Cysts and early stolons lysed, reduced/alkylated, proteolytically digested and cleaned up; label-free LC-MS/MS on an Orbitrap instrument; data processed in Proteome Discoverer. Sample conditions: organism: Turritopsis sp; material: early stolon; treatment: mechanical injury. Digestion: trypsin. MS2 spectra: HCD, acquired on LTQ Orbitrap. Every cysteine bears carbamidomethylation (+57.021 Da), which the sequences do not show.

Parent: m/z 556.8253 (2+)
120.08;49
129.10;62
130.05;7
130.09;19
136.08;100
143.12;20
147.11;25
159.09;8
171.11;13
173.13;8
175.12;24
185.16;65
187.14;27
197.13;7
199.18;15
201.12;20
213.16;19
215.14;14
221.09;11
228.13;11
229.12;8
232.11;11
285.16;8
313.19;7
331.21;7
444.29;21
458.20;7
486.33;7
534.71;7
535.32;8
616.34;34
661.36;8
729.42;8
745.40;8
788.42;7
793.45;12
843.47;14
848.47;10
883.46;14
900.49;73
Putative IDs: {"VIGNLGDIGVR": "99%"}
Elemental formula: C48H85N15O15
Precursor error: +1.0 ppm
Bonds covered: 7 of 10
Neutral mass: 1111.636 Da
Identified fragments: y1 (175.12), a2 (185.16), b2 (213.16), internal-IGN (285.16), y3 (331.21), y4 (444.29), y6 (616.34), y7 (729.42), y8 (843.47), y9-NH3 (883.46), y9 (900.49)